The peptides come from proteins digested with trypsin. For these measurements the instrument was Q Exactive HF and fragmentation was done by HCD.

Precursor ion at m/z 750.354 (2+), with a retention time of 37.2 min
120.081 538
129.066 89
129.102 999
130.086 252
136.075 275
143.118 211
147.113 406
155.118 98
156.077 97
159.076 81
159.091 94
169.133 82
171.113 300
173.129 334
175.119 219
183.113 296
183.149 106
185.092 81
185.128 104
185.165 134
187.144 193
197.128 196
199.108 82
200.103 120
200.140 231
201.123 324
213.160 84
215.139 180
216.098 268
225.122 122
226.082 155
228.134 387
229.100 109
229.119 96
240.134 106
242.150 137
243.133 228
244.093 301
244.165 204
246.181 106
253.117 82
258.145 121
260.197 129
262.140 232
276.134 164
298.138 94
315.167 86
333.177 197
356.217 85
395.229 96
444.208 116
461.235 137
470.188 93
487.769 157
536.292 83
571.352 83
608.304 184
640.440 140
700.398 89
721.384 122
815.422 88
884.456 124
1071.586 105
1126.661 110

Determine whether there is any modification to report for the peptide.
No.

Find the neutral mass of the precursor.
Result 1498.693 Da; calc: (m/z − 1.00728) × 2.

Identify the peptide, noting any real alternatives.
LSDGNEYLFQAKD
Match confidence: confident, 99%

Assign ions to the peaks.
120.08: immonium F, 136.08: immonium Y, 173.13: a2, 183.11: b2-H2O, 201.12: b2, 262.14: y2, 298.14: b3-H2O, 315.17: y3-H2O, 333.18: y3, 444.21: y4-NH3, 461.24: y4, 470.19: b5-NH3, 608.30: y5, 721.38: y6, 884.46: y7

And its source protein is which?
Spectrin beta chain, non-erythrocytic 1 (Sptbn1, Q62261), residues 2278 to 2290.